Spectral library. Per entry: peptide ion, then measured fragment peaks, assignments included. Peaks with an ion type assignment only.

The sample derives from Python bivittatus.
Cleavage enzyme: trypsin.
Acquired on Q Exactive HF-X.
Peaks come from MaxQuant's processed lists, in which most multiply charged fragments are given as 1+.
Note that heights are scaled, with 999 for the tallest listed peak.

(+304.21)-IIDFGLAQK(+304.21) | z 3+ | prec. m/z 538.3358
120.081 382 immonium F
143.118 35 GL-CO internal
171.113 25 GL internal
200.103 48 AQ internal
226.163 23 y1^2+
290.193 24 y2^2+
305.214 110 tag ion
390.303 88 a1
418.298 238 b1
451.319 596 y1
531.382 113 b2
561.368 109 y2-H2O
562.351 343 y2-NH3
579.378 268 y2
633.388 56 y3-NH3
646.409 601 b3
650.415 230 y3
765.482 30 a4
793.477 128 b4
832.488 31 b5-H2O
850.498 999 b5
935.588 39 a6
963.582 90 b6
1034.620 24 b7
Assignment confidence: 99%

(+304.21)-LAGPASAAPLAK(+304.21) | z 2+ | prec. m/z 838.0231
305.214 272 tag ion
390.304 227 a1
418.299 665 b1
451.320 434 y1
461.340 32 a2
489.336 378 b2
522.357 241 y2
546.358 260 b3
635.441 36 y3
686.453 50 a5
714.447 132 b5
732.494 935 y4
773.485 29 a6
783.469 27 b6-H2O
801.479 141 b6
803.531 251 y5
844.523 39 a7
854.505 103 b7-H2O
872.517 247 b7
874.569 98 y6
915.557 36 a8
943.553 485 b8
961.601 111 y7
1129.690 112 y9
1153.689 73 b10
1186.711 139 y10
1224.729 63 b11
1257.750 135 y11
1675.044 999 p
Assignment confidence: 99%

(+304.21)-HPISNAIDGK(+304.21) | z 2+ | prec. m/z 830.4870
273.119 13 SNA internal
305.214 113 tag ion
414.278 346 a1
442.273 857 b1
451.320 46 y1
483.256 34 PISNA internal
508.341 368 y2
539.326 28 b2
596.340 17 PISNAI internal
623.368 169 y3
624.415 42 a3
652.410 96 b3
721.430 13 b4-H2O
736.452 85 y4
739.441 26 b4
807.489 72 y5
853.487 49 b5
896.529 13 a6
921.532 57 y6
924.522 60 b6
1008.563 144 y7
1037.605 55 b7
1121.648 27 y8
1152.633 165 b8
1200.692 34 y9-H2O
1201.680 35 y9-NH3
1218.701 635 y9
1659.967 999 p
Assignment confidence: 99%

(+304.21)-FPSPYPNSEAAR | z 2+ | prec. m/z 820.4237
158.092 28 y1-NH3
175.119 145 y1
185.092 13 PS internal
212.103 35 PN internal
229.129 16 y2-NH3
233.128 25 PY-CO internal
246.156 15 y2
261.123 16 PY internal
299.135 21 PNS internal
300.167 15 y3-NH3
305.214 209 tag ion
317.193 104 y3
424.288 399 a1
428.177 24 PNSE internal
445.208 21 y8-H2O^2+
446.235 17 y4
452.283 767 b1
499.215 27 PNSEA internal
533.268 26 y5
570.252 16 PNSEAA internal
608.372 18 a3
618.357 22 b3-H2O
630.284 22 y6-NH3
636.368 96 b3
727.337 54 y7-NH3
744.364 144 y7
868.490 36 a5
896.484 122 b5
907.428 18 y8
987.453 30 y9-NH3
1004.479 169 y9
1091.511 56 y10
1170.552 30 y11-H2O
1171.541 64 y11-NH3
1188.564 999 y11
1639.840 894 p
Assignment confidence: 99%